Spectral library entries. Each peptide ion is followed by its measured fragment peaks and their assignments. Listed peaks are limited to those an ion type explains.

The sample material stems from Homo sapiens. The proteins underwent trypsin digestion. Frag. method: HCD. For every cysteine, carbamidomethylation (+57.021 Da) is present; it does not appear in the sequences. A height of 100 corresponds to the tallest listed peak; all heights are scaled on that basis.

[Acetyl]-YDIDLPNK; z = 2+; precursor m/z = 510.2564
178.086  100 (a1)
358.208  69 (y3)
321.107  45 (b2)
136.076  30 (Y immonium)
814.430  26 (y7)
586.317  25 (y5)
699.407  23 (y6)
147.113  23 (y1)
293.114  22 (a2)
549.221  20 (b4)
129.102  15 (y1-H2O)
471.294  15 (y4)
341.181  10 (y3-NH3)
261.156  10 (y2)
229.118  8 (internal DI)
344.147  6 (internal DID)
201.124  5 (internal DI-CO)
How sure: almost certain, 99%

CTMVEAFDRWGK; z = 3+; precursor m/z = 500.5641
203.121  100 (internal MV-CO)
879.446  100 (y7)
1008.489  93 (y8)
133.043  71 (a1)
808.409  70 (y6)
120.081  63 (F immonium)
234.090  61 (a2)
661.341  52 (y5)
104.053  46 (M immonium)
546.314  39 (y4)
262.085  37 (b2)
495.743  36 (y8-H2O 2+)
129.102  35 (y1-H2O)
229.118  35 (internal VE)
231.116  34 (internal MV)
233.095  33 (internal TM)
244.075  32 (b2-H2O)
1107.557  32 (y9)
554.282  32 (y9 2+)
205.101  31 (internal TM-CO)
201.123  30 (internal VE-CO)
375.115  29 (b3-H2O)
130.086  28 (y1-NH3)
147.113  27 (y1)
504.748  27 (y8 2+)
990.478  26 (y8-H2O)
440.226  26 (y7 2+)
102.055  18 (E immonium)
204.134  17 (y2)
393.125  16 (b3)
619.803  16 (y10 2+)
360.158  15 (internal MVE)
404.708  14 (y6 2+)
390.213  12 (y3)
644.315  11 (y5-NH3)
300.155  11 (internal VEA)
159.092  10 (W immonium)
643.332  9 (y5-H2O)
273.661  8 (y4 2+)
791.387  8 (y6-NH3)
790.400  7 (y6-H2O)
How sure: almost certain, 99%